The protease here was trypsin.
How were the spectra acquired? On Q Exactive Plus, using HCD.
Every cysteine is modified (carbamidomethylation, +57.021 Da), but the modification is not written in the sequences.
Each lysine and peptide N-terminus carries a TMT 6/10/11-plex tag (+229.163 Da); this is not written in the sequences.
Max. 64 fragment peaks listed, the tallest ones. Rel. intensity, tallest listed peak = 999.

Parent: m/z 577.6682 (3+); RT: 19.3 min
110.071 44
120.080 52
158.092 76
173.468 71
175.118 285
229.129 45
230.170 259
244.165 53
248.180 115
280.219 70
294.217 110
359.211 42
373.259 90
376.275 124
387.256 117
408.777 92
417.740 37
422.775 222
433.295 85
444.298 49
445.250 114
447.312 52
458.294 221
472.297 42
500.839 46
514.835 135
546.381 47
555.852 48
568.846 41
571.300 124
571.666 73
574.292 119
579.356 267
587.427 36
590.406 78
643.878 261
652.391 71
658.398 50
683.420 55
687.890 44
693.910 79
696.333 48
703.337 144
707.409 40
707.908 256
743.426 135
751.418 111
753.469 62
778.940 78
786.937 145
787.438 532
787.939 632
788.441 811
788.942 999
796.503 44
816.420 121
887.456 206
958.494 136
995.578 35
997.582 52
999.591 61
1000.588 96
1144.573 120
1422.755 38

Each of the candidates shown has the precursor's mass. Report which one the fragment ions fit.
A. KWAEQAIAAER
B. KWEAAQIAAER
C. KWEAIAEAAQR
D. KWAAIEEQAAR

The answer is D. A count of matched b and y ions gives 9 for A, 7 for B, 11 for C and 19 for D.

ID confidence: confident
Annotation: 175.118 = y1, 445.250 = y4, 574.292 = y5, 703.337 = y6, 816.420 = y7, 887.456 = y8, 958.494 = y9, 1144.573 = y10, 587.427 = b1, 294.217 = b1^2, 387.256 = b2^2, 422.775 = b3^2, 458.294 = b4^2, 514.835 = b5^2, 579.356 = b6^2, 643.878 = b7^2, 707.908 = b8^2, 743.426 = b9^2, 778.940 = b10^2, 158.092 = y1-17, 229.129 = y2-17, 571.666 = precursor-18^3, 230.170 = intact tag